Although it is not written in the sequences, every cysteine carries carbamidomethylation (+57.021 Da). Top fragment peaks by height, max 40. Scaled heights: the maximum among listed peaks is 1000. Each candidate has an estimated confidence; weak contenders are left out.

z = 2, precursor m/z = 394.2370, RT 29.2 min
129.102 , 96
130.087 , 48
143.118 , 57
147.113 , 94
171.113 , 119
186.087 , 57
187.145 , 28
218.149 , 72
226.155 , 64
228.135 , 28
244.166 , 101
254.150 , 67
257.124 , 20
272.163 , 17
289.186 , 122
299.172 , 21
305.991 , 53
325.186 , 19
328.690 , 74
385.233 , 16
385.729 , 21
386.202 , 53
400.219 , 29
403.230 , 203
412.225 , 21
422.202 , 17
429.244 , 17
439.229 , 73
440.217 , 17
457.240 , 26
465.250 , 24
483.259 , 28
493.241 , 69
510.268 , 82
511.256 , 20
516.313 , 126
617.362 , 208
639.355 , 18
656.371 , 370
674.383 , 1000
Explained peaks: y7 = 674.383; y7-H2O = 656.371; y6 = 617.362; y4 = 403.230; y5 = 516.313; y3 = 289.186; b2 = 171.113; a3 = 244.166; y1-H2O = 129.102; y1 = 147.113; y7-H2O(2+) = 328.690; y2 = 218.149; b3-H2O = 254.150; internal NA = 186.087; a2 = 143.118; y4-NH3 = 386.202; y1-NH3 = 130.087; internal TLNA = 400.219; internal LN = 228.135; internal LNA = 299.172; internal NAA = 257.124; b3 = 272.163; precursor-H2O(2+) = 385.233
Match: IGTLNAAK
Assignment confidence: secure
Calculated mass: 786.4600 Da | Precursor error: -0.6 ppm | Intensity explained: 83% | Cleavages seen: 7 of 7 | Source protein: Triosephosphate isomerase (TPI1, P60174) | Protein positions: 26-33 | Observed mass: 786.459 Da

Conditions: The sample derives from Homo sapiens. Ions fragmented via HCD.